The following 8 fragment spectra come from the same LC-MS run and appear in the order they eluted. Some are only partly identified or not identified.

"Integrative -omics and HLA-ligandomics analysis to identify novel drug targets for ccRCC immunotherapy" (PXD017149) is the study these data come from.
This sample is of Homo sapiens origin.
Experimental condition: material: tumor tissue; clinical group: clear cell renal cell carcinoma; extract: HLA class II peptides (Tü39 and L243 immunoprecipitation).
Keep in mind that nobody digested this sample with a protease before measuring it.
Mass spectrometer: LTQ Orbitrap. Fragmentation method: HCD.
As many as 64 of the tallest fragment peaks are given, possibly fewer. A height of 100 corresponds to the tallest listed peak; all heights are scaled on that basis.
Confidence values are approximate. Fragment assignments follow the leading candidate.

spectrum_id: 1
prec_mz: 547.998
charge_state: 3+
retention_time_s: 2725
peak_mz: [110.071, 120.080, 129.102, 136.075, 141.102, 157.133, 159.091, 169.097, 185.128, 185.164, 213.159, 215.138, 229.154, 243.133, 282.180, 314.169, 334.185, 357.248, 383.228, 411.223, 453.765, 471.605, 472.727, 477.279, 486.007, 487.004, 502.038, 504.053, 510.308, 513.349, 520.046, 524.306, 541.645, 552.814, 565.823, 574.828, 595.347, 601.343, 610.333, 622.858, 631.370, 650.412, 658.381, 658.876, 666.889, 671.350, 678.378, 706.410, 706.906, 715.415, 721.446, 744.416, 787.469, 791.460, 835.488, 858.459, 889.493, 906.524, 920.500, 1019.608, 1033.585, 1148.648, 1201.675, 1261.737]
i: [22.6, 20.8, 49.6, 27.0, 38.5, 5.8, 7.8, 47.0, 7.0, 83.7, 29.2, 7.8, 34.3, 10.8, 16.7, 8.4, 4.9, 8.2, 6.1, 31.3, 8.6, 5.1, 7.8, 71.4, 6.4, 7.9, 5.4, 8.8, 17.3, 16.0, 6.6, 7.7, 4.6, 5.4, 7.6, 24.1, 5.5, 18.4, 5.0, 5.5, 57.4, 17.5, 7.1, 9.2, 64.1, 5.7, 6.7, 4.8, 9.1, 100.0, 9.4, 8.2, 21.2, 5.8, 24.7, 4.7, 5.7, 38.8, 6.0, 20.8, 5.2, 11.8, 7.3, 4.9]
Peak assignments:
229.154 → y2 +PL
357.248 → y3 +K
513.349 → y4 +R
650.412 → y5 +H
721.446 → y6 +A
835.488 → y7 +N
906.524 → y8 +A
453.765 → y8²⁺
1019.608 → y9 +I
510.308 → y9²⁺
1148.648 → y10 +E
574.828 → y10²⁺
1261.737 → y11 +L
631.370 → y11²⁺
666.889 → y12²⁺ +A
715.415 → y13²⁺ +P
477.279 → y13³⁺
213.159 → b2 +IV
889.493 → y8-NH3
565.823 → y10-H2O²⁺
622.858 → y11-NH3²⁺
658.381 → y12-NH3²⁺
706.410 → y13-H2O²⁺
706.906 → y13-NH3²⁺
185.164 → a2
141.102 → PA-CO internal
157.133 → AL-CO internal
169.097 → PA internal
185.128 → AL internal
215.138 → LE-CO internal
243.133 → LE internal
282.180 → PAL internal
314.169 → ALE internal
411.223 → PALE internal
524.306 → PALEI internal
595.347 → PALEIA internal
110.071 → Imm-H
Hits:
  IVPALEIANAHRKPL 99%
Monoisotopic mass: 1640.9726 Da
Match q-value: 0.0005
Order not shown by the fragments: I1-V2, P14-L15

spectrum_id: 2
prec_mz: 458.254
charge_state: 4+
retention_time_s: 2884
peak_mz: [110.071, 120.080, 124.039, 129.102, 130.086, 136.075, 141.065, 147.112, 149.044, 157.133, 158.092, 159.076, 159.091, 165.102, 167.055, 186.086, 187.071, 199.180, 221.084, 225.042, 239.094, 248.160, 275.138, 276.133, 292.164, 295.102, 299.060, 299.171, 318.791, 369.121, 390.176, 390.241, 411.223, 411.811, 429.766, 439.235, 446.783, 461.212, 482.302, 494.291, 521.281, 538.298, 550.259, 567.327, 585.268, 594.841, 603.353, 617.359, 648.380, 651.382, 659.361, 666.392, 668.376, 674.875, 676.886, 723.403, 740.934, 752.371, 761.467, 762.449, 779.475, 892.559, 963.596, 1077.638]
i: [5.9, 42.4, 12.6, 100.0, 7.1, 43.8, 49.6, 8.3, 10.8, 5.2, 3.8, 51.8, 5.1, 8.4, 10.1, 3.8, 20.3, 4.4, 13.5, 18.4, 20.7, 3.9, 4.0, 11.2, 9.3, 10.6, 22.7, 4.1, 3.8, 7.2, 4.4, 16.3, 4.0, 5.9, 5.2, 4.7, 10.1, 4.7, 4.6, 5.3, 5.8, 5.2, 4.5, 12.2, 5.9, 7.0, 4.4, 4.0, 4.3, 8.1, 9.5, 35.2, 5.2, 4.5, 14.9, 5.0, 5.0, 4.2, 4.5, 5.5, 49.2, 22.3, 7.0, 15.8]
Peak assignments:
147.112 → y1 +K
248.160 → y2 +T
411.223 → y3 +Y
567.327 → y4 +R
666.392 → y5 +V
779.475 → y6 +L
390.241 → y6²⁺
892.559 → y7 +L
446.783 → y7²⁺
963.596 → y8 +A
482.302 → y8²⁺
1077.638 → y9 +N
603.353 → y10²⁺ +Q
676.886 → y11²⁺ +F
740.934 → y12²⁺ +K
494.291 → y12³⁺
187.071 → b2 +GE
129.102 → y1-H2O
130.086 → y1-NH3
648.380 → y5-H2O
761.467 → y6-H2O
762.449 → y6-NH3
594.841 → y10-NH3²⁺
668.376 → y11-NH3²⁺
461.212 → b8-NH3²⁺
159.076 → a2
158.092 → NA-CO internal
186.086 → NA internal
276.133 → FQ internal
292.164 → YK internal
299.171 → NAL internal
390.176 → FQN internal
439.235 → YKF internal
120.080 → Imm-F
136.075 → Imm-Y
Hits:
  GEYKFQNALLVRYTK 99%
Monoisotopic mass: 1828.9836 Da
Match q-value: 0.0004
Order not shown by the fragments: G1-E2

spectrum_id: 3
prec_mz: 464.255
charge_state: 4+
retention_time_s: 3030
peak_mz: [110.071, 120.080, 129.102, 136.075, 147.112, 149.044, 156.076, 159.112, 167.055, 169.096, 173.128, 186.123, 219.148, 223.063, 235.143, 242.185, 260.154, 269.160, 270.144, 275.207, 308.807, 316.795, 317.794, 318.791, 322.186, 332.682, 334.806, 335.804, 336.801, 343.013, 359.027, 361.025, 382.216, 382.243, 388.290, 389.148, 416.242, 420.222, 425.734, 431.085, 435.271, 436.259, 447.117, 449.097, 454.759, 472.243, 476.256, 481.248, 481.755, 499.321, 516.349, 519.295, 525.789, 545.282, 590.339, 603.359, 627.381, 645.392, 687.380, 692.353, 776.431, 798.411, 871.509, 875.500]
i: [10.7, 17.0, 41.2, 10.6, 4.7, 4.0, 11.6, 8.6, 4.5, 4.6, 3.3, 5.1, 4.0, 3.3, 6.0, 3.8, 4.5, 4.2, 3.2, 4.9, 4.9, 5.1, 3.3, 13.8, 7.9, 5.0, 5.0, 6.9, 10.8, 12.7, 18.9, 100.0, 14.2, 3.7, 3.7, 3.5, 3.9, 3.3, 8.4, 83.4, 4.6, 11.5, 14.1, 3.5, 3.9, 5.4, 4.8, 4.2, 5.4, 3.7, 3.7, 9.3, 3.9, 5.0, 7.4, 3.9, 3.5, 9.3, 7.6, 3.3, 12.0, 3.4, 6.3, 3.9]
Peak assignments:
147.112 → y1 +K
275.207 → y2 +K
388.290 → y3 +L
516.349 → y4 +Q
645.392 → y5 +E
776.431 → y6 +M
875.500 → y7 +V
416.242 → b3 +RMK
545.282 → b4 +E
692.353 → b5 +F
129.102 → y1-H2O
499.321 → y4-NH3
627.381 → y5-H2O
481.248 → b8-H2O²⁺
260.154 → a2
120.080 → Imm-F
Hits:
  RMKEFVSTVMEQLKK 90%
Monoisotopic mass: 1852.9903 Da
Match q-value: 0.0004
Order not shown by the fragments: R1-K3, V6-T8

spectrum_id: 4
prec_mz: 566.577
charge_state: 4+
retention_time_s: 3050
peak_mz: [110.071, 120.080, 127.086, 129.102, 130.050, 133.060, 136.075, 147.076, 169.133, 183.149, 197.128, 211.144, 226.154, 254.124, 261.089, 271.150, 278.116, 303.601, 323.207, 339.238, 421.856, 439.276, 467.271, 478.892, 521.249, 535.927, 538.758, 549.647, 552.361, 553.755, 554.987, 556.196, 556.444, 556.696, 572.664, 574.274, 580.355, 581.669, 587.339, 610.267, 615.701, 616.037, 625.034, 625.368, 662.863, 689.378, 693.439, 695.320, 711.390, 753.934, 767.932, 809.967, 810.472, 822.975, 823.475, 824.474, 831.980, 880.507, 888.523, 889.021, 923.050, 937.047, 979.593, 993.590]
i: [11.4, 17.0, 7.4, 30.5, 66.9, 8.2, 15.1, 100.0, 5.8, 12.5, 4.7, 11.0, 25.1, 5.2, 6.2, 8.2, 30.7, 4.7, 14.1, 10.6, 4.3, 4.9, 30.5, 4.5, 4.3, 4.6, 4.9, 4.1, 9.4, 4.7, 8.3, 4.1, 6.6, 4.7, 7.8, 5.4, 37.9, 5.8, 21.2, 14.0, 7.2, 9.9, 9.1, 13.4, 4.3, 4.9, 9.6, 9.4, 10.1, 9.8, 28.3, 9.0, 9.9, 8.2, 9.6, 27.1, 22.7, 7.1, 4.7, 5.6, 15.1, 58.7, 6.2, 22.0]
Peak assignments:
147.076 → y1 +Q
278.116 → y2 +M
211.144 → b2 +LP
339.238 → b3 +K
831.980 → b15²⁺
554.987 → b15³⁺
880.507 → b16²⁺ +P
587.339 → b16³⁺
937.047 → b17²⁺ +L
625.034 → b17³⁺
993.590 → b18²⁺ +L
130.050 → y1-NH3
261.089 → y2-NH3
822.975 → b15-H2O²⁺
183.149 → a2
169.133 → PV-CO internal
197.128 → PV internal
226.154 → PK internal
323.207 → PKP internal
625.368 → b17³⁺+i
823.475 → b15-H2O²⁺+i
Hits:
  LPKPPKPVSKMRMATPLLMQ 90%
Monoisotopic mass: 2262.2778 Da
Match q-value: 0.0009
Order not shown by the fragments: L1-P2, P4-T15

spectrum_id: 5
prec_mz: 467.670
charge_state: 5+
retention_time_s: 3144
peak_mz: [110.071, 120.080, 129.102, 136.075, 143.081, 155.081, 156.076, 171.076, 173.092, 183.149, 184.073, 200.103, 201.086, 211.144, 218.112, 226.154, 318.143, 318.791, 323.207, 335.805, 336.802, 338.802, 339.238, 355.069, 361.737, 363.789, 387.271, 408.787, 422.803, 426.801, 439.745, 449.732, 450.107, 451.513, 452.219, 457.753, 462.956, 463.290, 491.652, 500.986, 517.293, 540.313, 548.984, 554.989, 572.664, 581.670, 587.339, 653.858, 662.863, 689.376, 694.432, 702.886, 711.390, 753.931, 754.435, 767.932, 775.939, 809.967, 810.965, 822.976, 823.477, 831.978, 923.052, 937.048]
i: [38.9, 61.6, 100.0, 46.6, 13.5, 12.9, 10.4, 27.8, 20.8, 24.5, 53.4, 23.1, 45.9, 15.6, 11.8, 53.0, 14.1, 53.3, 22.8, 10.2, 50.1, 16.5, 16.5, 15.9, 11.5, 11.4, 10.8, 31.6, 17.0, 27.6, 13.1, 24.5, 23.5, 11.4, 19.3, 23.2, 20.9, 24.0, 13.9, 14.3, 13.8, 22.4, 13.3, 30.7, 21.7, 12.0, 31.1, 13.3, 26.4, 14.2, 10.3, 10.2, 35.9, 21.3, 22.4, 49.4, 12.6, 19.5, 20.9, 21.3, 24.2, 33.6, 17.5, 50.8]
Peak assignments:
226.154 → b2 +KP
323.207 → b3 +P
517.293 → b14³⁺
831.978 → b15²⁺ +L
554.989 → b15³⁺
211.144 → y2-H2O
662.863 → y12-NH3²⁺
822.976 → b15-H2O²⁺
823.477 → b15-H2O²⁺+i
Hits:
  KPPKPVSKMRMATPLLMQALP 60%

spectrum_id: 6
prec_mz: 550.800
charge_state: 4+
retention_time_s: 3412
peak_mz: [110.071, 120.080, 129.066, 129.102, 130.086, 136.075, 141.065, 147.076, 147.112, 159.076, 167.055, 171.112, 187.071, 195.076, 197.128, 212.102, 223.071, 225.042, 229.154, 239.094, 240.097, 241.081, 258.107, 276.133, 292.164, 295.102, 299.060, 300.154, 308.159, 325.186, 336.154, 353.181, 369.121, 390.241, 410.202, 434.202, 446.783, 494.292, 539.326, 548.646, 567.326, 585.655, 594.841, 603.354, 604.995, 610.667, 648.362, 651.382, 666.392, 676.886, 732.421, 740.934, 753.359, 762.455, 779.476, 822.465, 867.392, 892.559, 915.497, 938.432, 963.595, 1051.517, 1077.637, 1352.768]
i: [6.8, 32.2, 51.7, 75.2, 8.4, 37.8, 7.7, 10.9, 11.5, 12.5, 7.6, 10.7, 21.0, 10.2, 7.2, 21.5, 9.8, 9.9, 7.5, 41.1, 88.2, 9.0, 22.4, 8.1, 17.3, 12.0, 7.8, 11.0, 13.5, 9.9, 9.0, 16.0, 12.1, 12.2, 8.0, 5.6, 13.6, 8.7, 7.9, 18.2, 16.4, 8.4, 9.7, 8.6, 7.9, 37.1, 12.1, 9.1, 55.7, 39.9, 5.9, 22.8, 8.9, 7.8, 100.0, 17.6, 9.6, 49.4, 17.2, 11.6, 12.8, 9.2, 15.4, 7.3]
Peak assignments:
147.112 → y1 +K
567.326 → y4 +RYT
666.392 → y5 +V
779.476 → y6 +L
390.241 → y6²⁺
892.559 → y7 +L
446.783 → y7²⁺
963.595 → y8 +A
1077.637 → y9 +N
539.326 → y9²⁺
603.354 → y10²⁺ +Q
1352.768 → y11 +F
676.886 → y11²⁺
740.934 → y12²⁺ +K
494.292 → y12³⁺
822.465 → y13²⁺ +Y
548.646 → y13³⁺
915.497 → y15²⁺ +GE
610.667 → y15³⁺
648.362 → y16³⁺ +L
258.107 → b2 +EQ
129.102 → y1-H2O
130.086 → y1-NH3
325.186 → y5-NH3²⁺
762.455 → y6-NH3
594.841 → y10-NH3²⁺
732.421 → y12-NH3²⁺
240.097 → b2-H2O
241.081 → b2-NH3
353.181 → b3-H2O
410.202 → b4-H2O
159.076 → GE-CO internal
171.112 → LG internal
187.071 → GE internal
276.133 → FQ internal
292.164 → YK internal
300.154 → LGE internal
120.080 → Imm-F
136.075 → Imm-Y
Hits:
  EQLGEYKFQNALLVRYTK 99%
Monoisotopic mass: 2199.1688 Da
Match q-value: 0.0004
Order not shown by the fragments: E1-Q2, G4-E5, R15-T17

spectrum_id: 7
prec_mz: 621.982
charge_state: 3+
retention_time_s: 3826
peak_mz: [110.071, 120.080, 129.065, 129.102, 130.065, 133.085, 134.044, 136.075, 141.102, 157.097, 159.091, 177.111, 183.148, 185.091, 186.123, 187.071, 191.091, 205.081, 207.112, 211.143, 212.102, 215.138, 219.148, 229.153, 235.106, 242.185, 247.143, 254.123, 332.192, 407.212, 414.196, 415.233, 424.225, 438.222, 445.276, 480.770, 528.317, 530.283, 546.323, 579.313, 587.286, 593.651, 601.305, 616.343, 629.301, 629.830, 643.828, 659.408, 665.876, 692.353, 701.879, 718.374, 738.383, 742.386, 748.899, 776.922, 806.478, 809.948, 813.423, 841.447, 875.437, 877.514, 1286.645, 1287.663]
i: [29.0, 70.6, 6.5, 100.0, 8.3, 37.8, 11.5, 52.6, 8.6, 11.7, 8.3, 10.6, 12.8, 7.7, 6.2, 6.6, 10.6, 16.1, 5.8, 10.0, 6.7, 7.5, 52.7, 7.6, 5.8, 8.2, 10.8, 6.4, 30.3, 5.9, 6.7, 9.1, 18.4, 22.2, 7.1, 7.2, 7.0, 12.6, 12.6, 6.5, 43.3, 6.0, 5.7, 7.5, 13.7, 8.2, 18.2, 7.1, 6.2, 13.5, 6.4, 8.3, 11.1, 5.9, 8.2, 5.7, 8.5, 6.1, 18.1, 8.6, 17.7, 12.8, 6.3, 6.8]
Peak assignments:
134.044 → y1 +D
205.081 → y2 +A
186.123 → b2 +KG
587.286 → b10²⁺
1286.645 → b11 +I
643.828 → b11²⁺
692.353 → b12²⁺ +P
748.899 → b13²⁺ +I
187.071 → y2-H2O
110.071 → Imm-H
120.080 → Imm-F
136.075 → Imm-Y
Hits:
  KGQYISPFHDIPIYAD 90%
Monoisotopic mass: 1862.9203 Da
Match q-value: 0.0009
Order not shown by the fragments: K1-G2, Q3-D10
Further peaks fit a co-eluting peptide: FVKEFSHIAFLTIKGAG, 3+, precursor 622.35. Ions: b2 247.143, y4 332.192, y5 445.276, y6 546.323, y7 659.408, b6 738.383, y8 806.478, b7 875.437, y9 877.514

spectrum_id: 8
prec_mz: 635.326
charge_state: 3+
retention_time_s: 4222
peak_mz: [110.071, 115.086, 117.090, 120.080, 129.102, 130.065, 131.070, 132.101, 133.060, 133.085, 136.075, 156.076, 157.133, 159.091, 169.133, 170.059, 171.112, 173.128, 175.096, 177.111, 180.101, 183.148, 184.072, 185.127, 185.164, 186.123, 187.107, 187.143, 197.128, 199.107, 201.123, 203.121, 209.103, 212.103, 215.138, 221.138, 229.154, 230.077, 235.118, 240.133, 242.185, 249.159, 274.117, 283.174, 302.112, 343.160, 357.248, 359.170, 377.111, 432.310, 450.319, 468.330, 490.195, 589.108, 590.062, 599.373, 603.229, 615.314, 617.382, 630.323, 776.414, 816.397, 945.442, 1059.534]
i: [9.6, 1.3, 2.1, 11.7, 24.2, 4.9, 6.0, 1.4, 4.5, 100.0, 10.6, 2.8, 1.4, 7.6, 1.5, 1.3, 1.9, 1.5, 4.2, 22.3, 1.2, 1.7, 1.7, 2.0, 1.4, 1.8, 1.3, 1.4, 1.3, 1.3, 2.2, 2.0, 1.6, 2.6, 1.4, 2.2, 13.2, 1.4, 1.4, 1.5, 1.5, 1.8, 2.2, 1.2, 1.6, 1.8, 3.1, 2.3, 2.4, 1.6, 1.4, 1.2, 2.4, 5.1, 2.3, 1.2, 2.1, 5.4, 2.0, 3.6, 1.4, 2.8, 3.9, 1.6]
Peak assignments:
132.101 → y1 +I
229.154 → y2 +P
357.248 → y3 +K
630.323 → b5
816.397 → b6 +W
945.442 → b7 +E
159.091 → Imm-W
Hits:
  KTVWDWELM[+15.9949]NDIKPI 90%
Monoisotopic mass: 1902.9550 Da
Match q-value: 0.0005
Order not shown by the fragments: K1-D5, L8-I12